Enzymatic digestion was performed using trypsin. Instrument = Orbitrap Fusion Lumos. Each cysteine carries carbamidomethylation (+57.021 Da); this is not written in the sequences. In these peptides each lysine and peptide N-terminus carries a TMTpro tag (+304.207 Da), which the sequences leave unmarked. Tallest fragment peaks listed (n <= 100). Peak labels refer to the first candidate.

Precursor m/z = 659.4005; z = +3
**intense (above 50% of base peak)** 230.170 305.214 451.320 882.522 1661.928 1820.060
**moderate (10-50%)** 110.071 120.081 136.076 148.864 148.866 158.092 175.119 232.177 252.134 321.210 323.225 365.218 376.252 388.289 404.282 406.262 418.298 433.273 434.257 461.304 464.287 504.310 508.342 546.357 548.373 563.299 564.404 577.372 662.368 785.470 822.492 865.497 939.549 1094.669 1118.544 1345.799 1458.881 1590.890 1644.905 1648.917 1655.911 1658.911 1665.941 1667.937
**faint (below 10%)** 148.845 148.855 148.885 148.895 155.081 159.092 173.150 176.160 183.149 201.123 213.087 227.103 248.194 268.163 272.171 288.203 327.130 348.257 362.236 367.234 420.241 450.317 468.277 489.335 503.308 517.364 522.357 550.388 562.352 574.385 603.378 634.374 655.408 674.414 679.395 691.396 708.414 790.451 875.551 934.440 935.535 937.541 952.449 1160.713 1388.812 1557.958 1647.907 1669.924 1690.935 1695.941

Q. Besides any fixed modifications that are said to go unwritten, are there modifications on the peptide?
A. No reportable modification.

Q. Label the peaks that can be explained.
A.
- y1-NH3, 158.092
- y1, 175.119
- whole tag, 305.214
- a1, 406.262
- b1, 434.257
- b2, 563.299
- a3, 634.374
- b3, 662.368
- y7, 785.470
- y8-NH3, 865.497
- y8, 882.522
- b4, 1094.669
- b7, 1345.799
- b8, 1458.881
- b9, 1557.958

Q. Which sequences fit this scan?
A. EEVKPPGIVIMR
Confidence: secure, 99%